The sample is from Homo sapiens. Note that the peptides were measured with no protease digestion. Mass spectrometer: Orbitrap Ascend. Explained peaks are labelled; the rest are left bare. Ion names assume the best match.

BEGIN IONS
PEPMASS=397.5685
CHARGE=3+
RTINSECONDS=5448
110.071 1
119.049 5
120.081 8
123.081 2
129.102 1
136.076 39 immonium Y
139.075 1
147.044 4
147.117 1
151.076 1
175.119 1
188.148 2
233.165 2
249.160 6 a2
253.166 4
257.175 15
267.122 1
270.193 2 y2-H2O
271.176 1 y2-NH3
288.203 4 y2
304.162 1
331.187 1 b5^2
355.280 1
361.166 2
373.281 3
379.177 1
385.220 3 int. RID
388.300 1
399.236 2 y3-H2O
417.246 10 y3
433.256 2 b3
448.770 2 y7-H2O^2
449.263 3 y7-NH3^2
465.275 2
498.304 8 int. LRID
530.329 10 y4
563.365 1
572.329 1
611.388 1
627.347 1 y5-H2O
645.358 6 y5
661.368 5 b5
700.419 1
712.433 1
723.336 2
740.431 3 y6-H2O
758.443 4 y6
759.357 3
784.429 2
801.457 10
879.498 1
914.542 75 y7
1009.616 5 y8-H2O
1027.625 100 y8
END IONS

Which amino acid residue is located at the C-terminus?
That is leucine or isoleucine (L/I).

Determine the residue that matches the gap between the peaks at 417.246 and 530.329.
The separation is 113.083, consistent with leucine or isoleucine (L/I) at residue mass 113.084.

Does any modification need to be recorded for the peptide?
No modifications to list.

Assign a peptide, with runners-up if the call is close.
YLRIDLERL - 99%

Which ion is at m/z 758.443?
Assignment for m/z 758.443: y6, i.e. the last 6 residues (IDLERL), charge 1+.

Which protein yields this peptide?
PITH domain-containing protein 1 (PITHD1, Q9GZP4), residues 32 to 40.